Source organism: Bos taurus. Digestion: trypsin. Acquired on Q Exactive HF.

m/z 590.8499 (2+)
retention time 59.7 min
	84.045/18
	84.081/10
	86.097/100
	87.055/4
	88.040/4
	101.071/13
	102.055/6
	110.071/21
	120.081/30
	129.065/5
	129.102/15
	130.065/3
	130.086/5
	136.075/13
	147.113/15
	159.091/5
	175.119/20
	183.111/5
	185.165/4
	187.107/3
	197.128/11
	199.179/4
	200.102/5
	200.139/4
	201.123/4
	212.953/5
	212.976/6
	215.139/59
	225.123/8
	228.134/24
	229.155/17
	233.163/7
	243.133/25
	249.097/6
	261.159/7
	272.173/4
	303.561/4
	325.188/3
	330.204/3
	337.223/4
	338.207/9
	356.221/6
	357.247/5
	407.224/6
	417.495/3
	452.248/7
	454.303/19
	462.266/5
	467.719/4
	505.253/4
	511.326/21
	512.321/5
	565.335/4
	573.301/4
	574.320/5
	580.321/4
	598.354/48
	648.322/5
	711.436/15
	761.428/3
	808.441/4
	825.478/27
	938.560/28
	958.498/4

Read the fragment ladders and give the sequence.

Precursor neutral mass is 1179.685 Da (m/z 590.8499, charge state 2+).

y ions: C-terminus first, starting mass water plus a proton (19.018):
y1 147.113: +128.095 = K
y3 357.247: +210.134 = a gap consistent with L/I + P
y4 454.303: +97.056 = P
y5 511.326: +57.023 = G
y6 598.354: +87.028 = S
y7 711.436: +113.082 = L/I
y8 825.478: +114.042 = N
y9 938.560: +113.082 = L/I
Delta (MH+ - last y): 242.13 = a gap consistent with E + L/I, or K + N

b ions read from the N-terminal end; the starting point is a proton (1.007):
b2 243.133: +242.126 = a gap consistent with E + L/I, or K + N
b3 356.221: +113.088 = L/I

Reading, N- to C-terminus: <242.126>LNLSGP<210.134>K (unresolved stretches are given as masses). Any L could be I.

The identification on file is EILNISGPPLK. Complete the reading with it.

- EI: calculated 242.127, observed 242.126
- PL: calculated 210.137, observed 210.134
The peptide's calculated mass is 1179.686 Da.

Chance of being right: 99%
Fragment matches:
mz,ion
86.097,Imm-L/I
215.139,a2
598.354,y6
938.560,y9
825.478,y8
243.133,b2
228.134,LN internal
511.326,y5
454.303,y4
84.045,Imm-E-H2O
129.102,y1-H2O
147.113,y1
711.436,y7
84.081,Imm-K-NH3
338.207,b3-H2O
225.123,b2-H2O
452.248,b4-H2O
102.055,a1
356.221,b3
357.247,y3
183.111,IS-H2O internal
130.086,y1-NH3
565.335,b5-H2O
200.139,LN-CO internal
808.441,y8-NH3
87.055,Imm-N
201.123,IS internal